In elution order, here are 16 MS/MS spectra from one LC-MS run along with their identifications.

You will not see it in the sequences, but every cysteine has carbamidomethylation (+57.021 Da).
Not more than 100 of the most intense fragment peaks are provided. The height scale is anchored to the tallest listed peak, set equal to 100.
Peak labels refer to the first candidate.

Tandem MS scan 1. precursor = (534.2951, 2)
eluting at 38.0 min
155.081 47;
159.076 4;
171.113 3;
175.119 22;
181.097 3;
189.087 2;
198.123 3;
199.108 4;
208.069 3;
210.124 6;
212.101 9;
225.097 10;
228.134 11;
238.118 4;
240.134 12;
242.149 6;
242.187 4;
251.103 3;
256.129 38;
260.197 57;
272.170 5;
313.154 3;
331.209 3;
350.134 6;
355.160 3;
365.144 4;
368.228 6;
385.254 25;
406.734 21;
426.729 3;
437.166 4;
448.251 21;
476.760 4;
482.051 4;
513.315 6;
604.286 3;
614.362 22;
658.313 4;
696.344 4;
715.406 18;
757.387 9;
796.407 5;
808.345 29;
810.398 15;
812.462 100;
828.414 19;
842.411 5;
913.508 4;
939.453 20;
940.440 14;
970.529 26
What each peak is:
175.12: y1 +R
385.25: y3 +PL
513.32: y4 +Q
614.36: y5 +T
715.41: y6 +T
812.46: y7 +P
406.73: y7(2+)
913.51: y8 +T
970.53: y9 +G
155.08: b2 +PG
256.13: b3 +T
368.23: y3-NH3
448.25: y8-H2O(2+)
476.76: y9-H2O(2+)
238.12: b3-H2O
228.13: a3
159.08: int GT
171.11: int TP-CO
181.10: int TP-H2O
199.11: int TP
Ranked matches:
1) PGTPTTQPLR (confidence 0.99)

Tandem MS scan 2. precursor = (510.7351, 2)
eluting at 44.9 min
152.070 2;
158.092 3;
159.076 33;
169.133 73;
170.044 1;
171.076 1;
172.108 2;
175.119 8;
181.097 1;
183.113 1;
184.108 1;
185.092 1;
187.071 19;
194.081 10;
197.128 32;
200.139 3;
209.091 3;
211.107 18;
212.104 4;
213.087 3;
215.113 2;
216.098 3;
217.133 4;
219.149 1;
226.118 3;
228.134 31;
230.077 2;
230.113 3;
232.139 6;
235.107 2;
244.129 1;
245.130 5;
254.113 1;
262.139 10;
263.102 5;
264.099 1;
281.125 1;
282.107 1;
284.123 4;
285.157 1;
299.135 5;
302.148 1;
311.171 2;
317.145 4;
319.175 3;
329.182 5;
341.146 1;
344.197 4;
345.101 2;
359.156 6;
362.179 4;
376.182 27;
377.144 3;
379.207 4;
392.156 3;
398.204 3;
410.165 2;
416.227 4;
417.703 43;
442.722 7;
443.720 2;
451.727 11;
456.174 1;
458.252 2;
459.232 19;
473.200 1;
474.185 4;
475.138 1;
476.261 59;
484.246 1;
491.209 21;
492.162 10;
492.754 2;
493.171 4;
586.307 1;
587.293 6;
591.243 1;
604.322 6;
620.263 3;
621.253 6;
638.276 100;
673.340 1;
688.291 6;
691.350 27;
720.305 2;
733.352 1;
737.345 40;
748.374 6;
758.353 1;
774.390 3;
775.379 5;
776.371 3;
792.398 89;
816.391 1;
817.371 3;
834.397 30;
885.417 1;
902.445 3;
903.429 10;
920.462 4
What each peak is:
262.14: y2 +DK
376.18: y3 +N
491.21: y4 +D
638.28: y5 +F
737.35: y6 +V
834.40: y7 +P
417.70: y7(2+)
187.07: b2 +GE
284.12: b3 +P
244.13: y2-H2O
359.16: y3-NH3
473.20: y4-H2O
474.19: y4-NH3
620.26: y5-H2O
621.25: y5-NH3
816.39: y7-H2O
817.37: y7-NH3
159.08: a2
344.20: int PVF
345.10: int DND
377.14: int FDN
688.29: int PVFDND
Ranked matches:
1) GEPVFDNDK (confidence 0.99)
Probably co-isolated: VQTSQPFGR [z=2] - y1 175.12, b2 228.13, y2 232.14, b3 329.18, y3 379.21, y4 476.26, y5 604.32, y6 691.35, y7 792.40, y8 920.46

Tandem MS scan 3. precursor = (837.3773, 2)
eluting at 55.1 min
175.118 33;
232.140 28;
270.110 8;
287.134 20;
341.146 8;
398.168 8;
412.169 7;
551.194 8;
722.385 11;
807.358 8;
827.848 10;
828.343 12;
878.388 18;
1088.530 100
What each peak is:
175.12: y1 +R
232.14: y2 +G
807.36: y8
878.39: y9 +A
1088.53: y11 +PI
270.11: int GPD
341.15: int PDQ
398.17: int GPDQ
Ranked matches:
1) GMGPDQPIASNSTADGR (confidence 0.90)

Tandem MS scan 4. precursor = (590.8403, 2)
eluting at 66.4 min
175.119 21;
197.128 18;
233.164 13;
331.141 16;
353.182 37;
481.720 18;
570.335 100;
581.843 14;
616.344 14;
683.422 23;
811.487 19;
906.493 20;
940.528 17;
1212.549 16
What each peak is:
175.12: y1 +R
570.34: y5
683.42: y6 +L
811.49: y7 +Q
353.18: b3-NH3
581.84: precursor-H2O(2+)
197.13: int PV
Ranked matches:
1) QLQQLPVAQR (confidence 0.90)

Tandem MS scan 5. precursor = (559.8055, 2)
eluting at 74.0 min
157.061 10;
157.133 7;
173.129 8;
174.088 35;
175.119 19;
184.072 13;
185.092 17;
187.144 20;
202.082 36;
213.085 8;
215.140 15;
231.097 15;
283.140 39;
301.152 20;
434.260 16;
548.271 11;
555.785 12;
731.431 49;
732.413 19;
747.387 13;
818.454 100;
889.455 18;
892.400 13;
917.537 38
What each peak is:
434.26: y4
731.43: y7 +PSI
818.45: y8 +S
917.54: y9 +V
202.08: b2 +NS
301.15: b3 +V
184.07: b2-H2O
283.14: b3-H2O
174.09: a2
185.09: int SP
Ranked matches:
1) NSVSPSISSLK (confidence 0.90)

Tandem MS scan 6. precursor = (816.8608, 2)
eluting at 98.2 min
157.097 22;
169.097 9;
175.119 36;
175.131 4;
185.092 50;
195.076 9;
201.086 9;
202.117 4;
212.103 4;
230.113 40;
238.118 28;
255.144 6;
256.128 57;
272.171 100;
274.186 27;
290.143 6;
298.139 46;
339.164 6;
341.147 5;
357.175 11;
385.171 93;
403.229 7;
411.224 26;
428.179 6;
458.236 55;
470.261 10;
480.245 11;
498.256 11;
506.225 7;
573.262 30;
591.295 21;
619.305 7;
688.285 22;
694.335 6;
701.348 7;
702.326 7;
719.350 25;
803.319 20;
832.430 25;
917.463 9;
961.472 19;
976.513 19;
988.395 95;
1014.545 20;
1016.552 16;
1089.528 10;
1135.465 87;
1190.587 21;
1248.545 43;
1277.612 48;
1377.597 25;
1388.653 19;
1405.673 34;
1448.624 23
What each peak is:
175.12: y1 +R
272.17: y2 +P
458.24: y4 +GE
573.26: y5 +D
688.29: y6 +D
803.32: y7 +D
988.40: y9 +GQ
1135.47: y10 +F
1248.55: y11 +L
1377.60: y12 +E
1448.62: y13 +A
185.09: b2 +SP
256.13: b3 +A
385.17: b4 +E
498.26: b5 +L
255.14: y2-NH3
238.12: b3-H2O
480.25: b5-H2O
157.10: a2
357.18: a4
470.26: a5
169.10: int PA
201.09: int AE
298.14: int PAE
411.22: int PAEL
Ranked matches:
1) SPAELFGQDDDGEPR (confidence 0.99)

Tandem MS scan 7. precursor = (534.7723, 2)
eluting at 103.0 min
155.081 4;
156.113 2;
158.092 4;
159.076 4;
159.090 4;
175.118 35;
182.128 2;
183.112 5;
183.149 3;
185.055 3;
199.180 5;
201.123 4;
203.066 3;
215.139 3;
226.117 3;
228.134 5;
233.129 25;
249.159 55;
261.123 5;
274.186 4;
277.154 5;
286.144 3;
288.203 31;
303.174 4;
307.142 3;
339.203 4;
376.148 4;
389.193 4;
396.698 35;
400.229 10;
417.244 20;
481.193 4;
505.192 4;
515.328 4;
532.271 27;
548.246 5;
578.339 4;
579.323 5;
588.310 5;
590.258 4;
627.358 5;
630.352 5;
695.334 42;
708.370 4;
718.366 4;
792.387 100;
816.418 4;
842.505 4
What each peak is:
175.12: y1 +R
288.20: y2 +L
417.24: y3 +E
532.27: y4 +D
695.33: y5 +Y
792.39: y6 +P
396.70: y6(2+)
277.15: b2 +IY
158.09: y1-NH3
249.16: a2
233.13: int YP-CO
261.12: int YP
376.15: int PYD
505.19: int PYDE
Ranked matches:
1) IYPYDELR (confidence 0.99)

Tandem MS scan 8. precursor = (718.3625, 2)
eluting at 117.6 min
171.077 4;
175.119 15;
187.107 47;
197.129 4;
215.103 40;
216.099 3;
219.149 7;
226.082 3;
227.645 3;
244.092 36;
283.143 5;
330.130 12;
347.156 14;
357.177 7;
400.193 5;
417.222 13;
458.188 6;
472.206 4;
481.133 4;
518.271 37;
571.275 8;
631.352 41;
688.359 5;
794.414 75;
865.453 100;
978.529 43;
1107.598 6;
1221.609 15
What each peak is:
175.12: y1 +R
417.22: y3 +NQ
518.27: y4 +T
631.35: y5 +L
794.41: y6 +Y
865.45: y7 +A
978.53: y8 +L
1221.61: y10 +DQ
215.10: b2 +DV
330.13: b3 +D
458.19: b4 +Q
571.28: b5 +L
400.19: y3-NH3
187.11: a2
216.10: int TN
244.09: int DQ
357.18: int DQL
Ranked matches:
1) DVDQLAYLTNQR (confidence 0.99)

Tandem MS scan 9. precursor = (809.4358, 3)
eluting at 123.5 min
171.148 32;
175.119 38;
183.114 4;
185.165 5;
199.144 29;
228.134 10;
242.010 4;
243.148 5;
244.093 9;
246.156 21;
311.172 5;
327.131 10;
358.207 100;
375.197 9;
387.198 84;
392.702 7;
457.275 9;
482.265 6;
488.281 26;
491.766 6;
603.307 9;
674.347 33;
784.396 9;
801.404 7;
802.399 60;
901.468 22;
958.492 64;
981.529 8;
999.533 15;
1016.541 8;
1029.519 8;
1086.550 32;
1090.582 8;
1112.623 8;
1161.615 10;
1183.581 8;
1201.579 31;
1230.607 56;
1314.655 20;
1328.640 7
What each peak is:
175.12: y1 +R
246.16: y2 +A
375.20: y3 +E
488.28: y4 +I
603.31: y5 +D
674.35: y6 +A
802.40: y7 +Q
901.47: y8 +V
958.49: y9 +G
1029.52: y10 +A
1086.55: y11 +G
1201.58: y12 +D
1314.66: y13 +I
199.14: b2 +VV
999.53: b9
1112.62: b10 +I
784.40: y7-H2O
392.70: y7-H2O(2+)
1183.58: y12-H2O
981.53: b9-H2O
491.77: b9-NH3(2+)
171.15: a2
228.13: int IN
244.09: int EN
Ranked matches:
1) VVINKENTTIIDGAGVQADIEAR (confidence 0.99)

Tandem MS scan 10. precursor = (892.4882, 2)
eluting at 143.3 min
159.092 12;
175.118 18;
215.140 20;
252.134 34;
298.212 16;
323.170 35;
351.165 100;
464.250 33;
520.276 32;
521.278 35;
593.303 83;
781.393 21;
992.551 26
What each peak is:
175.12: y1 +R
593.30: y5
992.55: y9
351.17: b4
464.25: b5 +L
252.13: a3
323.17: a4
215.14: int LT
Ranked matches:
1) [Gln->pyro-Glu]-QPAALTNLTGIKPTYGR (confidence 0.90)

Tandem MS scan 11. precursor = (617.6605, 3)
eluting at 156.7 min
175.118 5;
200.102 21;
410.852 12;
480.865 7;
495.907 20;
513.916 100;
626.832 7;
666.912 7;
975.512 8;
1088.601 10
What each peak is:
175.12: y1 +R
975.51: y8
1088.60: y9 +I
200.10: b2 +AQ
Ranked matches:
1) AQMGIVYIDEIDKISR (confidence 0.90)

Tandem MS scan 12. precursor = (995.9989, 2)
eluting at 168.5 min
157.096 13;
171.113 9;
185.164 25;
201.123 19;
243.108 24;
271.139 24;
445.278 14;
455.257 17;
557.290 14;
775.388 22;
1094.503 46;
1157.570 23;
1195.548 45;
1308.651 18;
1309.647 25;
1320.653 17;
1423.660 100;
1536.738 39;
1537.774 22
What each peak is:
1094.50: y9
1195.55: y10 +T
1308.65: y11 +L
1423.66: y12 +D
1536.74: y13 +L
455.26: b4
185.16: a2
171.11: int AV
243.11: int NQ
1309.65: y11 13C
Ranked matches:
1) IVNQLDLTTEEMQAVMR (confidence 0.90)

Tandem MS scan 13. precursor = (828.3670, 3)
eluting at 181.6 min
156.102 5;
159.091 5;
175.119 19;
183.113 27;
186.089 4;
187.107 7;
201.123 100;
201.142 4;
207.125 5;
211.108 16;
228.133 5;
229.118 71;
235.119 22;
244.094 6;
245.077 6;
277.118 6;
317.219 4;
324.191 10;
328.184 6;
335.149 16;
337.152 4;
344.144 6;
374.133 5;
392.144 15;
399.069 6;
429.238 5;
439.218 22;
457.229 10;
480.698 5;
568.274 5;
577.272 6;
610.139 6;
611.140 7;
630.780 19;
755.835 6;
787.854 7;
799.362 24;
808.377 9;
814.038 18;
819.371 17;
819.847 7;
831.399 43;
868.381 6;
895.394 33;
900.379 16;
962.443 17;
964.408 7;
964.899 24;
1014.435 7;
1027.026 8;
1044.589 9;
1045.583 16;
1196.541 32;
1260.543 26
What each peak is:
175.12: y1 +R
895.39: y7
1260.54: y10 +PHM
630.78: y10(2+)
964.41: y15(2+)
229.12: b2 +EV
457.23: b4 +LD
831.40: y7-CH4SO
962.44: y8-CH4SO
211.11: b2-H2O
324.19: b3-H2O
439.22: b4-H2O
201.12: a2
207.13: int PH-CO
235.12: int PH
245.08: int DE
277.12: int EF
328.18: int VLD
344.14: int DVE
374.13: int EFD-H2O
392.14: int EFD
Ranked matches:
1) EVLDVEFDEFPHMPFEEAM[Oxidation]R (confidence 0.85)

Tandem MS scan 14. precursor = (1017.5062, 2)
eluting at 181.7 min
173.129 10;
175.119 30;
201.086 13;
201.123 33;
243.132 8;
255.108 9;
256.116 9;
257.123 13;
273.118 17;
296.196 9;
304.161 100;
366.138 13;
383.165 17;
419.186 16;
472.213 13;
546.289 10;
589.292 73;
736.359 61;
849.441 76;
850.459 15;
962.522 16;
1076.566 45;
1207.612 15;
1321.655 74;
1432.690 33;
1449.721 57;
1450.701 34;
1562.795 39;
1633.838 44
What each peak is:
175.12: y1 +R
304.16: y2 +E
419.19: y3 +D
589.29: y5 +GL
736.36: y6 +F
849.44: y7 +L
962.52: y8 +I
1076.57: y9 +N
1207.61: y10 +M
1321.66: y11 +N
1449.72: y12 +Q
1562.80: y13 +L
1633.84: y14 +A
273.12: b4
472.21: b6 +QA
1432.69: y12-NH3
255.11: b4-H2O
383.17: b5-H2O
257.12: int GQA
Ranked matches:
1) GASGQALQNMNILFGLDER (confidence 0.99)

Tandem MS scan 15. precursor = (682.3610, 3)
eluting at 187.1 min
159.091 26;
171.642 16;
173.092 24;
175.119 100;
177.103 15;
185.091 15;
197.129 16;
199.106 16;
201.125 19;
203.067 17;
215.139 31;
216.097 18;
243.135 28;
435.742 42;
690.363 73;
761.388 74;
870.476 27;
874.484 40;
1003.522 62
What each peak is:
175.12: y1 +R
690.36: y5
761.39: y6 +A
874.48: y7 +L
1003.52: y8 +E
173.09: b2 +TA
185.09: int SP
197.13: int TL-H2O
199.11: int PT
201.13: int SL
215.14: int TL
243.14: int LE
Ranked matches:
1) TASSPSLSPTLELACELIR (confidence 0.90)

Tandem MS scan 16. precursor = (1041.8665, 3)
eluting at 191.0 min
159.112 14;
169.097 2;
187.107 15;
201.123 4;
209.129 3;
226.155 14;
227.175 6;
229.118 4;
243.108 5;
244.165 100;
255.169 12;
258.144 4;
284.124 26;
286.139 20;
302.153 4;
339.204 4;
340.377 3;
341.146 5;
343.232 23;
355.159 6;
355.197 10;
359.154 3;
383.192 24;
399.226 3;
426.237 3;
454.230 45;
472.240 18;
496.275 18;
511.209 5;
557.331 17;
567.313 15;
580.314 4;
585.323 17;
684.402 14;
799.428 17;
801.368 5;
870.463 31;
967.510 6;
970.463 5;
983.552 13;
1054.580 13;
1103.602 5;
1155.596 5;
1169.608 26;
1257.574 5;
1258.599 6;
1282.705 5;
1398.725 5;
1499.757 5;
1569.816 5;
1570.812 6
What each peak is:
244.17: y2 +PK
343.23: y3 +V
684.40: y7
799.43: y8 +D
870.46: y9 +A
983.55: y10 +L
1054.58: y11 +A
1169.61: y12 +D
1282.71: y13 +I
1569.82: y16 +ATD
187.11: b2 +SV
472.24: b5 +IDG
585.32: b6 +L
967.51: b10
226.16: y2-H2O
169.10: b2-H2O
454.23: b5-H2O
567.31: b6-H2O
159.11: a2
557.33: a6
201.12: int ID-CO
229.12: int ID
243.11: int NQ
284.12: int PAD
286.14: int IDG
339.20: int GLPA
383.19: int DGLP
399.23: int IDGL
496.28: int PADVI
1570.81: y16 13C
Ranked matches:
1) SVIDGLPADVITMNQATDIDALADNGGLVPK (confidence 0.90)

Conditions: The biological source of the sample is Pseudomonas aeruginosa PAO1. Sample conditions: material: cells; medium: M9 minimal medium; time: 16 h (mid-log phase). Protease: trypsin. The peptides were measured on Q Exactive.